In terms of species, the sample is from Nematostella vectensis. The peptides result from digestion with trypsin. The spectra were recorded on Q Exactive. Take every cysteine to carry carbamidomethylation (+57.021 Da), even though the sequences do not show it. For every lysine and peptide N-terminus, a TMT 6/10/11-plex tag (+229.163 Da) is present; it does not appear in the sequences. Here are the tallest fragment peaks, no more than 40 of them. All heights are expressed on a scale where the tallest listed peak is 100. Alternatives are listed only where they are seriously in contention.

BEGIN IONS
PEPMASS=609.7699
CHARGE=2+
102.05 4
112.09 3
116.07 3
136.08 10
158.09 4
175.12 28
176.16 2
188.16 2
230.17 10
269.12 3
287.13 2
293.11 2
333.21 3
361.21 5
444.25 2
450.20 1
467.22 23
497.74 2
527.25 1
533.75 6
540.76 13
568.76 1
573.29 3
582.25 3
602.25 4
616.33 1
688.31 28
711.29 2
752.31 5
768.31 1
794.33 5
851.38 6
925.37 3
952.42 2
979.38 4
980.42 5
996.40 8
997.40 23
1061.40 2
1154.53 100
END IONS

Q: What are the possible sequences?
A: MM(ox)EDYER
ID confidence: 95%

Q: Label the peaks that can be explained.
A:
ion	m/z
imm(E)	102.05
imm(R-NH3)	112.09
imm(Y)	136.08
y1-NH3	158.09
y1	175.12
intact tag	230.17
y2-NH3	287.13
a1	333.21
b1	361.21
b2-CH4SO	444.25
y3-NH3	450.20
y3	467.22
b3-CH4SO	573.29
y4	582.25
b4-CH4SO	688.31
y5	711.29
b4	752.31
y6-CH4SO	794.33
b5-CH4SO	851.38
b6-CH4SO	980.42

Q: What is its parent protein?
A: Alpha actinin (NEMVEDRAFT_v1g206855, A7S4X0), residues 271 to 277.

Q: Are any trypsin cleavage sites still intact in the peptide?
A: Missed sites: 0.

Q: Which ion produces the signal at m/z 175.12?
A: The signal at m/z 175.12 is annotated y1: the last residue (R), charge 1+.

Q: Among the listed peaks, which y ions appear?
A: y1, y3, y4 and y5.